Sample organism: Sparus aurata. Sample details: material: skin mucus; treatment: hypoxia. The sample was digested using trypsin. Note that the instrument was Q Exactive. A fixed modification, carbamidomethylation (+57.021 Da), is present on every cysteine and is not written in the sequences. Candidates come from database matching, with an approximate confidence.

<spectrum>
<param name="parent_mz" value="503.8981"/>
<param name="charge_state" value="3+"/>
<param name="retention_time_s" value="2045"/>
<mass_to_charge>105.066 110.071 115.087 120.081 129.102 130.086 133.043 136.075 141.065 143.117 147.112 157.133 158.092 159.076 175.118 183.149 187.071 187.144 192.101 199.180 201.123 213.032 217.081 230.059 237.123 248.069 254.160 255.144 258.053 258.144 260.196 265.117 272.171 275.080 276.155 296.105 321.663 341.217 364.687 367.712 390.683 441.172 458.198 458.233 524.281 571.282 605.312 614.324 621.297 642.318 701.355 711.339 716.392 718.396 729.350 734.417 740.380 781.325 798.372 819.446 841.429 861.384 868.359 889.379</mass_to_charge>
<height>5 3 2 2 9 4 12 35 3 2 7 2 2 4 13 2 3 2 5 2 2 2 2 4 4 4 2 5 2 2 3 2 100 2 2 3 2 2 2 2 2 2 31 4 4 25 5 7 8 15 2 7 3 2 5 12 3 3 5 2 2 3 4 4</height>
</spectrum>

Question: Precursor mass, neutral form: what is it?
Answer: 1508.672 Da. Working: subtract the proton mass 1.00728 from the m/z, then multiply by 3.

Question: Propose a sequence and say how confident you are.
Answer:
1. REGDIASCYADPR (99%)

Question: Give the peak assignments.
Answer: immonium C(cam) (133.043), immonium Y (136.075), int. AS-H2O (141.065), y1-NH3 (158.092), int. AS (159.076), y1 (175.118), int. EG (187.071), int. SC-H2O (230.059), int. SC (248.069), y2-H2O (254.160), y2-NH3 (255.144), y2 (272.171), b6^2 (321.663), b4-NH3 (441.172), b4 (458.198), y4 (458.233), b5 (571.282), a6 (614.324), y5 (621.297), b6 (642.318), a7 (701.355), b7-H2O (711.339), b7 (729.350), y6 (781.325), a8 (861.384), y7 (868.359), b8 (889.379)